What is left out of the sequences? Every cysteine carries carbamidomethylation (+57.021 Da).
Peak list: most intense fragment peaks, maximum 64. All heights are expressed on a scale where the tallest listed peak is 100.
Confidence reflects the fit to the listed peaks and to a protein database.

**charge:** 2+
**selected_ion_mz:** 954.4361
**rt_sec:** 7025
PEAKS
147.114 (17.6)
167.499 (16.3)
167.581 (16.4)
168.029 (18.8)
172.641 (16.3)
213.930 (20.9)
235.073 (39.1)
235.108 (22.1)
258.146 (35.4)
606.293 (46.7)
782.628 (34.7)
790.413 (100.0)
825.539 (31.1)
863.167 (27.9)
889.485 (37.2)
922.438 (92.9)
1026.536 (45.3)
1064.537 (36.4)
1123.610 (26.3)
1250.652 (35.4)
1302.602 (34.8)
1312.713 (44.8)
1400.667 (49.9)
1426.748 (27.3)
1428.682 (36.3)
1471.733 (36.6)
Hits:
* M[Oxidation]STTACDVHVAICGIEK, probability 0.90
Mods: oxidation on M1; Elemental formula: C77H130N22O28S3; Theoretical neutral mass: 1906.8587 Da; Intensity explained: 53%; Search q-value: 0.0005; Observed mass: 1906.858 Da
Peaks accounted for: 147.11 is y1+, 235.07 is b2+, 258.15 is y2-H2O+, 606.29 is y5+, 790.41 is y7+, 889.49 is y8+, 922.44 is prec-CH4SO++, 1026.54 is y9+, 1302.60 is b12+, 1400.67 is y12+

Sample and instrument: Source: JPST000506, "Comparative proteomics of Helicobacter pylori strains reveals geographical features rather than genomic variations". Conditions of this sample: organism: Helicobacter pylori. The enzyme used for digestion was trypsin.